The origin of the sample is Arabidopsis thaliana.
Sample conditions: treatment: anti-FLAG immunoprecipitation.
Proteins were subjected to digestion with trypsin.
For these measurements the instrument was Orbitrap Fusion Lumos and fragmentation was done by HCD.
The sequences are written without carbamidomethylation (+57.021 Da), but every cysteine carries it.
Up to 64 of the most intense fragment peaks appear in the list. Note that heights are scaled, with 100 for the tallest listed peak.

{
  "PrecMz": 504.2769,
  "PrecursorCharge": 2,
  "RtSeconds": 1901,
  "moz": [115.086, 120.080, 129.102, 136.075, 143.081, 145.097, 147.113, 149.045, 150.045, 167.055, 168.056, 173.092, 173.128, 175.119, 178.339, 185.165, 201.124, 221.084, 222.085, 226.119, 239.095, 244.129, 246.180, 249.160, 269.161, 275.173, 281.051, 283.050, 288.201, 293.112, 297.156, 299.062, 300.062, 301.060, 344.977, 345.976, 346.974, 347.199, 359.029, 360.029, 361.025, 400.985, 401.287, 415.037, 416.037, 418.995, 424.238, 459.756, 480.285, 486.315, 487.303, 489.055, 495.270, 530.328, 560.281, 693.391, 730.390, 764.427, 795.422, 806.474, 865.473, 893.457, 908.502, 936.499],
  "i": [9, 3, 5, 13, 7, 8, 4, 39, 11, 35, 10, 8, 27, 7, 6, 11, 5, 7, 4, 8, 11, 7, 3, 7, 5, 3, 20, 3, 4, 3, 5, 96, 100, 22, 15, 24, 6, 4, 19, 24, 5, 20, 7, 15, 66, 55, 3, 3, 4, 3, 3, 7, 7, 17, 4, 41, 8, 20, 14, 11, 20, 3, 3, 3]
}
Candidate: AATAYELIR
How sure: 0.99
Modifications: none
Molecular formula: C45H74N12O14
Cleavages seen: 8 of 8
Residues the ladder does not order: none
Assigned peaks:
115.086  a2
136.075  Y immonium
143.081  b2
175.119  y1
226.119  b3-H2O
244.129  b3
288.201  y2
297.156  b4-H2O
347.199  y5++
401.287  y3
424.238  y7-H2O++
459.756  y8-H2O++
495.270  parent-H2O++
530.328  y4
693.391  y5
764.427  y6
865.473  y7
936.499  y8